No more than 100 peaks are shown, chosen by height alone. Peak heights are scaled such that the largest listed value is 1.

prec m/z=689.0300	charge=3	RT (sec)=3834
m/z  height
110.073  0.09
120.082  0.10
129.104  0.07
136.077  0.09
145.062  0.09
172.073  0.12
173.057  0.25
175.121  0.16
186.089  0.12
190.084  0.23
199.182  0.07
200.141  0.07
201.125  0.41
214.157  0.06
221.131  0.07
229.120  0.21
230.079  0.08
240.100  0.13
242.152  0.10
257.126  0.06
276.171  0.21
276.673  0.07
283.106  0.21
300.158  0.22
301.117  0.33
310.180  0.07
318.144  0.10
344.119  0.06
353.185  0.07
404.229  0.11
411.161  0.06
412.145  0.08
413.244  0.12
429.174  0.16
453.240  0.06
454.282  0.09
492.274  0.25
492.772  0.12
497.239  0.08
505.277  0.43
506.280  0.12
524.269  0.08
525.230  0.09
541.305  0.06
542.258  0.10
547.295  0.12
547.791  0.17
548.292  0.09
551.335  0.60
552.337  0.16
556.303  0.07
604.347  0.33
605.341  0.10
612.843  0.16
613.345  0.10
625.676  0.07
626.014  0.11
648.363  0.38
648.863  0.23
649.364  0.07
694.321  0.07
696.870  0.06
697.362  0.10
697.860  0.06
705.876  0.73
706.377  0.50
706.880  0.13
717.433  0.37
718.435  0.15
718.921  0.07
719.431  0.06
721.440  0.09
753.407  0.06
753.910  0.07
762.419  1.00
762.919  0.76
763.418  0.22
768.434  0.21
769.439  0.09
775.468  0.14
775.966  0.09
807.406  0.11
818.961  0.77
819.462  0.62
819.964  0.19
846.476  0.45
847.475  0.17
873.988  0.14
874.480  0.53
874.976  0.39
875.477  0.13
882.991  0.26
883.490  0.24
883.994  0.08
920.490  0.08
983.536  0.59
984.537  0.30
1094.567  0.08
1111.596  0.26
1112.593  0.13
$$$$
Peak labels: 175.121 y1, 404.229 y3, 505.277 y4, 604.347 y5, 717.433 y6, 846.476 y7, 983.536 y8, 492.274 y8^2, 1111.596 y9, 556.303 y9^2, 612.843 y10^2, 648.363 y11^2, 705.876 y12^2, 762.419 y13^2, 818.961 y14^2, 882.991 y15^2, 173.057 b2, 301.117 b3, 429.174 b4, 542.258 b5, 1094.567 y9-17, 547.295 y9-18^2, 547.791 y9-17^2, 696.870 y12-18^2, 697.362 y12-17^2, 753.407 y13-18^2, 753.910 y13-17^2, 873.988 y15-18^2, 874.480 y15-17^2, 283.106 b3-18, 525.230 b5-17, 145.062 a2, 186.089 int GQ, 201.125 int VT, 214.157 int QL-28, 229.120 int LD, 242.152 int QL, 257.126 int QQ, 300.158 int LDA, 413.244 int LLDA, 110.073 immonium H, 492.772 y8^2 13C, 506.280 y4 13C, 548.292 y9-17^2 13C, 613.345 y10^2 13C, 648.863 y11^2 13C, 649.364 y11^2 13C2, 697.860 y12-17^2 13C, 706.377 y12^2 13C, 706.880 y12^2 13C2, 718.435 y6 13C, 762.919 y13^2 13C, 763.418 y13^2 13C2, 819.462 y14^2 13C, 819.964 y14^2 13C2, 847.475 y7 13C, 874.976 y15-17^2 13C, 875.477 y15-17^2 13C2, 883.490 y15^2 13C, 883.994 y15^2 13C2, 984.537 y8 13C, 1112.593 y9 13C
Assignment: DGQQLLDALQHELVTTQR
Chance of being right: 0.99
Elemental formula: C87H145N27O31
Calculated mass: 2064.0600 Da
Intensity explained: 78%
Protein: HAUS augmin-like complex subunit 8 (HAUS8, Q9BT25)
Location: 257-274
Species: Homo sapiens
Precursor neutral mass: 2064.068 Da

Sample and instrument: Origin (species): Homo sapiens. Frag. method: HCD.